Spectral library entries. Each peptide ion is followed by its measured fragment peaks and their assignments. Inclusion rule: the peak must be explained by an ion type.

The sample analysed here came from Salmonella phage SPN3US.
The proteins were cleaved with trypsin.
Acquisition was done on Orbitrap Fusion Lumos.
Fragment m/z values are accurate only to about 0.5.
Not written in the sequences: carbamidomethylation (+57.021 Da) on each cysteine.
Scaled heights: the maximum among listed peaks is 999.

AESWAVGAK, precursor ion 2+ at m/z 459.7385
129.2 155 y1-H2O+
147.2 153 y1+
159.2 129 imm W
173.2 999 a2+
201.2 582 b2+
218.2 78 y2+
258.2 51 y3-NH3+
275.2 539 y3+
288.2 72 b3+
374.3 375 y4+
445.3 596 y5+
450.7 59 precursor-H2O++
456.2 77 b4-H2O+
631.4 231 y6+
718.4 953 y7+
719.4 86 y7+ isotope
829.4 58 y8-H2O+
847.4 79 y8+
Probability correct: 0.99

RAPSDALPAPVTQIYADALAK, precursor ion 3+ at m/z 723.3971
129.1 250 a1+ or y1-H2O+
136.1 266 imm Y
147.1 172 y1+
218.1 157 y2+
405.1 246 b8++
527.3 264 b5+
588.4 258 y6+
598.3 438 b6+
645.5 283 y12++
683.4 301 a7+
711.4 999 b7+
712.5 316 b7+ isotope
751.4 472 y7+
752.3 196 y7+ isotope
851.5 233 a9+
864.5 282 y8+
879.5 758 b9+
880.5 178 b9+ isotope
992.6 168 y9+
1093.7 186 y10+
1289.7 156 y12+
Probability correct: 0.99

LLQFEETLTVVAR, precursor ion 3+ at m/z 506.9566
120.1 601 imm F
157.1 211 y1-H2O+
173.2 227 y3++
175.1 364 y1+
199.2 619 a2+
227.1 395 b2+
246.2 329 y2+
345.2 668 y3+
436.2 238 y8-NH3++ or y8-H2O++
444.2 611 y4+
545.3 999 y5+
658.4 240 y6+
Probability correct: 0.99